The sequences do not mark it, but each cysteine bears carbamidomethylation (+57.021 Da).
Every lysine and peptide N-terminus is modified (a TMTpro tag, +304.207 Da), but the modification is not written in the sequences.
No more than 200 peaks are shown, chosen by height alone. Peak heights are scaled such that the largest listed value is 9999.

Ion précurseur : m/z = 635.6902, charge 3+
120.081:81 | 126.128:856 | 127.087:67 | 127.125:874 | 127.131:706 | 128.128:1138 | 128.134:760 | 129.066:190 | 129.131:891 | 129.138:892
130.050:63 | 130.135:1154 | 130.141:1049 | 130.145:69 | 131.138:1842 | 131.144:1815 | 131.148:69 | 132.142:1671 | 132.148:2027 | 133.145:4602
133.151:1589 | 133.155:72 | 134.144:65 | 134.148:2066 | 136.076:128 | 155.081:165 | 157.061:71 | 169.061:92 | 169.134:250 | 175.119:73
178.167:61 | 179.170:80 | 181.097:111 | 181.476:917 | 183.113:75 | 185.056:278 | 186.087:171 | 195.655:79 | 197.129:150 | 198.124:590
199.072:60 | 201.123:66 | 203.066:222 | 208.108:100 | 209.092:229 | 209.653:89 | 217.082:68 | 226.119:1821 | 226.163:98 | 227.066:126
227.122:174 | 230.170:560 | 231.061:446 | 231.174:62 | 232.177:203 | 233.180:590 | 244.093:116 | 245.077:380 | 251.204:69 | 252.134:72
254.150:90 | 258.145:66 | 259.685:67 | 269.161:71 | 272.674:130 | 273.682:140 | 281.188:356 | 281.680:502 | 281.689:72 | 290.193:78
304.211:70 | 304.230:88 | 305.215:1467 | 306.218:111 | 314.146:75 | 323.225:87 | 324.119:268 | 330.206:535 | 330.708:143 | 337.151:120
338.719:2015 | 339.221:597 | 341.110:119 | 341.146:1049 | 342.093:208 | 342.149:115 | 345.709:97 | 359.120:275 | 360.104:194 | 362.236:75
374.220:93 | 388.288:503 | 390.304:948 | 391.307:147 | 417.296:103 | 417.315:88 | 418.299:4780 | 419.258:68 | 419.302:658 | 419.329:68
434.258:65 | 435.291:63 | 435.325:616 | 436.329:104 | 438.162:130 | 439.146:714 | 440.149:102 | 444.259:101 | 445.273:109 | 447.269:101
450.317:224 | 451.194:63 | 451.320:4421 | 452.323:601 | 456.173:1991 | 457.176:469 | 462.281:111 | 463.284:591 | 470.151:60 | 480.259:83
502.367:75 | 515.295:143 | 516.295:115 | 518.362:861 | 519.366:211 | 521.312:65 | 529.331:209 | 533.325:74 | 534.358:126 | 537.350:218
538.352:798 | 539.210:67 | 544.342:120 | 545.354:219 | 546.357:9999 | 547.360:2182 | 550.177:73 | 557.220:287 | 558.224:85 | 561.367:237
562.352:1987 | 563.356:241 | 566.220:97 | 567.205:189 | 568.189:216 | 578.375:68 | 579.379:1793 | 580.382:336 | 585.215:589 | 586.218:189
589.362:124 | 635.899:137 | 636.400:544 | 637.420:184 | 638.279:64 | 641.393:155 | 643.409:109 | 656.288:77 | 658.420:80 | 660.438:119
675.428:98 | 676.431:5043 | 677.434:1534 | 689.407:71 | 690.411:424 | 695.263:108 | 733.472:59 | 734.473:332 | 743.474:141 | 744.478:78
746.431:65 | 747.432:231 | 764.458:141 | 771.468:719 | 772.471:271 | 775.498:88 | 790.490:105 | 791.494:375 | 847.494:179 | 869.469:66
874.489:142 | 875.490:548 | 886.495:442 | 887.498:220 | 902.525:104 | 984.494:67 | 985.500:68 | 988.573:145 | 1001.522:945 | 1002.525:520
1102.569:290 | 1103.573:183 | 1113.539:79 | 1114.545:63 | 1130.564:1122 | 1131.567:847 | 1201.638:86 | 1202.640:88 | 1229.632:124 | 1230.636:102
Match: LQPQDDEVPQK
ID confidence: 99%
Could also be: n/a
Precursor mass error: -0.7 ppm
Matched intensity: 82%
Backbone bonds with an ion: 10 of 10
From protein: mRNA cap guanine-N(7) methyltransferase (Rnmt, Q9D0L8)
Protein positions: 116-126
Residues the ladder does not order: none
What each peak is: 126.13 is reporter ion, 127.13 is reporter ion, 127.13 is reporter ion, 128.13 is reporter ion, 128.13 is reporter ion, 129.13 is reporter ion, 129.14 is reporter ion, 130.14 is reporter ion, 130.14 is reporter ion, 130.15 is reporter ion, 131.14 is reporter ion, 131.14 is reporter ion, 131.15 is reporter ion, 132.14 is reporter ion, 132.15 is reporter ion, 133.15 is reporter ion, 133.15 is reporter ion, 133.16 is reporter ion, 134.14 is reporter ion, 134.15 is reporter ion, 169.13 is VP-CO internal, 197.13 is VP internal, 198.12 is QP-CO internal, 203.07 is DD-CO internal, 217.08 is DE-CO internal, 226.12 is QP internal, 226.16 is y1++, 227.07 is DE-H2O internal, 227.12 is QP internal isotope, 231.06 is DD internal, 244.09 is QD internal, 245.08 is DE internal, 281.68 is y2-NH3++, 290.19 is y2++, 305.22 is cleaved tag, 306.22 is cleaved tag isotope, 330.21 is y3-NH3++, 330.71 is y3-NH3++ isotope, 338.72 is y3++, 339.22 is y3++ isotope, 341.15 is PQD internal, 342.09 is DDE-H2O internal, 342.15 is PQD internal isotope, 359.12 is QDD internal, 360.10 is DDE internal, 390.30 is a1+, 391.31 is a1+ isotope, 418.30 is b1+, 419.30 is b1+ isotope, 444.26 is y5-NH3++, 451.32 is y1+, 452.32 is y1+ isotope, 456.17 is PQDD internal, 457.18 is PQDD internal isotope, 518.36 is a2+, 519.37 is a2+ isotope, 529.33 is b2-NH3+, 546.36 is b2+, 547.36 is b2+ isotope, 561.37 is y2-H2O+, 562.35 is y2-NH3+, 563.36 is y2-NH3+ isotope, 579.38 is y2+, 580.38 is y2+ isotope, 585.22 is PQDDE internal, 586.22 is PQDDE internal isotope, 643.41 is b3+, 658.42 is y3-H2O+, 676.43 is y3+, 677.43 is y3+ isotope, 743.47 is a4+, 744.48 is a4+ isotope, 771.47 is b4+, 772.47 is b4+ isotope, 775.50 is y4+, 869.47 is b5-NH3+, 886.50 is b5+, 887.50 is b5+ isotope, 984.49 is b6-NH3+, 985.50 is b6-NH3+ isotope, 1001.52 is b6+, 1002.53 is b6+ isotope, 1102.57 is a7+, 1103.57 is a7+ isotope, 1113.54 is b7-NH3+, 1114.55 is b7-NH3+ isotope, 1130.56 is b7+, 1131.57 is b7+ isotope, 1201.64 is a8+, 1202.64 is a8+ isotope, 1229.63 is b8+, 1230.64 is b8+ isotope

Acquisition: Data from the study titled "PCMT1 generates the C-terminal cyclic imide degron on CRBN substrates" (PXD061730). The study's record names Homo sapiens and Mus musculus. Experimental condition: run type: fraction series; material: hippocampus; tmt channels: wild type and Crbn knockout mice (4 each); fraction: 14. The peptides result from digestion with trypsin. Note that the data were acquired on Orbitrap Eclipse with HCD fragmentation.